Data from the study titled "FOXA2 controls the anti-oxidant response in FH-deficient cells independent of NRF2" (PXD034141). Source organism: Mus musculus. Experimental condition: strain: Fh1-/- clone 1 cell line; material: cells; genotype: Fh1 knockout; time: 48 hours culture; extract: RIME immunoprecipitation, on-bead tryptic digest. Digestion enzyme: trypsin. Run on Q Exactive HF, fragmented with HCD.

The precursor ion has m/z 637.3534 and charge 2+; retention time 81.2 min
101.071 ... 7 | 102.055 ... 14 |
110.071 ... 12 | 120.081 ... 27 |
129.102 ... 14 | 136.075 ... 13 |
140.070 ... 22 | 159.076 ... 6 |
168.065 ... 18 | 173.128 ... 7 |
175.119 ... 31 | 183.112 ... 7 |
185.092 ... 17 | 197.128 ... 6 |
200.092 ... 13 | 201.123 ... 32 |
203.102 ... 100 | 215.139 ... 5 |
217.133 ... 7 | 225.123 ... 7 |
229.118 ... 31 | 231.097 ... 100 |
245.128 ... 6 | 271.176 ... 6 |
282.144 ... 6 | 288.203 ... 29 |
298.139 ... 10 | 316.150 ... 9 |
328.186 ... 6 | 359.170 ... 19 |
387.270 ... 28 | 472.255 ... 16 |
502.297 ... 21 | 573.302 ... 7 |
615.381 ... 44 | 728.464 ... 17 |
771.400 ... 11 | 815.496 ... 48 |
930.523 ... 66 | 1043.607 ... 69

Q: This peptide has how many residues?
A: The peptide has 11 residues.

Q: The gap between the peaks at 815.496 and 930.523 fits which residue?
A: Observed 115.027, residue mass 115.027, matched to aspartate (D).

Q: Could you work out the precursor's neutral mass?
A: 1272.692 Da, i.e. (m/z − 1.00728) × 2.

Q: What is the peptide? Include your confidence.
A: TELDSILDVLR (0.99)

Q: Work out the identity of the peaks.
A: 102.055 = Imm-E, 173.128 = SI-CO internal, 175.119 = y1, 183.112 = SI-H2O internal, 201.123 = SI internal, 203.102 = a2, 229.118 = LD internal, 231.097 = b2, 271.176 = y2-NH3, 288.203 = y2, 298.139 = LDS-H2O internal, 316.150 = LDS internal, 328.186 = LDV internal, 387.270 = y3, 502.297 = y4, 615.381 = y5, 728.464 = y6, 815.496 = y7, 930.523 = y8, 1043.607 = y9